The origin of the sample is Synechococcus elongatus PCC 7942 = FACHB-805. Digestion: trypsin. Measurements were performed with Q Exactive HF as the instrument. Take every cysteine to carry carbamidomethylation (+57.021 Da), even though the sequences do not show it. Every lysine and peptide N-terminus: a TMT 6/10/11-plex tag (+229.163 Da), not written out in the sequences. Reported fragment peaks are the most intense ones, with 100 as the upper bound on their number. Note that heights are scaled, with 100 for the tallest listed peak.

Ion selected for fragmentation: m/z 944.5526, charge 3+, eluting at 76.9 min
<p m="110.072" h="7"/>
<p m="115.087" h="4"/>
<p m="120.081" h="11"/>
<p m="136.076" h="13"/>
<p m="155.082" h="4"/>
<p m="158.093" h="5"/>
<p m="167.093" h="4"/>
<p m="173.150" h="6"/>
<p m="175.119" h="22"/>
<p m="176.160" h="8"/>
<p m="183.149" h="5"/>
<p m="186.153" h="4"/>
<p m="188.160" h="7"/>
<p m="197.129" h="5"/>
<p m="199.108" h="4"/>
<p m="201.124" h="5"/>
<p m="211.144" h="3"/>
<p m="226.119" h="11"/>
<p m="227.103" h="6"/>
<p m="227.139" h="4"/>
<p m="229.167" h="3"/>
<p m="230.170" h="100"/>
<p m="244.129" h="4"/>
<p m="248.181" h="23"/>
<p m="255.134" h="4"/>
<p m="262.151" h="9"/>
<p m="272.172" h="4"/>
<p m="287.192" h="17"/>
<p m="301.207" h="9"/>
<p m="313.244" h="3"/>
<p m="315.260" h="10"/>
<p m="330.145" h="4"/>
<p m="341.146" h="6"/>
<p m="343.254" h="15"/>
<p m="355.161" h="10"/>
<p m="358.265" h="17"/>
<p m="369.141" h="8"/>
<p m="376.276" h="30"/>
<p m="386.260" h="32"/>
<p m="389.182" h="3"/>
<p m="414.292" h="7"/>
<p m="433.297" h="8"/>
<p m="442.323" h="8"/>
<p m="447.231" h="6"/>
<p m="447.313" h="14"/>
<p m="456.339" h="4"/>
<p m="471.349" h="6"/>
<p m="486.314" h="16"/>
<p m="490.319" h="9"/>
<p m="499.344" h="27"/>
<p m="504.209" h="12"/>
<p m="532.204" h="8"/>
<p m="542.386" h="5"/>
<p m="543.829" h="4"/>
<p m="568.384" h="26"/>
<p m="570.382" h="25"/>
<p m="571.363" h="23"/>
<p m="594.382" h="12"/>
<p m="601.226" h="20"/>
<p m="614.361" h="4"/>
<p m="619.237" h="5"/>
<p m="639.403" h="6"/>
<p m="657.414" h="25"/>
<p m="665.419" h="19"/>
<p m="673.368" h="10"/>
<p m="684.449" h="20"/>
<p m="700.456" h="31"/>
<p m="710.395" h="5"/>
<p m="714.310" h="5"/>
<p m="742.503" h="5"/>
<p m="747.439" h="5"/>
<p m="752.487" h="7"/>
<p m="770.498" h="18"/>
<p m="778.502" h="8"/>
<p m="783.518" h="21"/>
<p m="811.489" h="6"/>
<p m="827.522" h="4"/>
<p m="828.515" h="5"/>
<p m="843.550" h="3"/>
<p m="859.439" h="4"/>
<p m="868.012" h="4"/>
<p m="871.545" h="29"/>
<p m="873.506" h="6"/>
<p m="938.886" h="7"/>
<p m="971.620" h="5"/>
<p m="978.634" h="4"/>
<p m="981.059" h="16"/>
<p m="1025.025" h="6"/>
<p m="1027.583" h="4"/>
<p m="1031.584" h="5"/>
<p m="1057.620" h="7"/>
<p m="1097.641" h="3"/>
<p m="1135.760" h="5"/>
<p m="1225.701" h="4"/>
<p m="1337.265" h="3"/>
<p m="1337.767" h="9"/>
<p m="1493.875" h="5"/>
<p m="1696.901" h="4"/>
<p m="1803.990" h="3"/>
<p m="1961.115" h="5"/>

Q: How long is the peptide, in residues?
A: A total of 20 residues.

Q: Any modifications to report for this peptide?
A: No.

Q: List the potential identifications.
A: GVLASLTPEQINEDKIAFAK - 0.99

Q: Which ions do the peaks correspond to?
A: 376.276 (y_1), 447.313 (y_2), 594.382 (y_3), 665.419 (y_4), 778.502 (y_5), 1135.760 (y_6), 568.384 (y_6 2+), 1493.875 (y_9), 747.439 (y_9 2+), 868.012 (y_11 2+), 1961.115 (y_13), 981.059 (y_13 2+), 1031.584 (y_14 2+), 287.192 (b_1), 386.260 (b_2), 499.344 (b_3), 570.382 (b_4), 657.414 (b_5), 770.498 (b_6), 871.545 (b_7), 1097.641 (b_9), 1225.701 (b_10), 1696.901 (b_14), 1027.583 (b_15 2+), 639.403 (b_5-H2O), 752.487 (b_6-H2O), 358.265 (a_2), 471.349 (a_3), 542.386 (a_4), 742.503 (a_6), 843.550 (a_7), 938.886 (precursor-NH3 3+), 355.161 (internal PEQ), 120.081 (imm. F), 230.170 (intact tag)

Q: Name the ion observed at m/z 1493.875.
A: The m/z 1493.875 peak is y_9, meaning the last 9 residues (NEDKIAFAK), charge 1+.

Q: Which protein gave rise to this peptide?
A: Band 7 protein (SEA0027, Q54704), residues 141 to 160.

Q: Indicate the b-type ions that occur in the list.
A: b1, b2, b3, b4, b5, b6, b7, b9, b10, b14 and b15.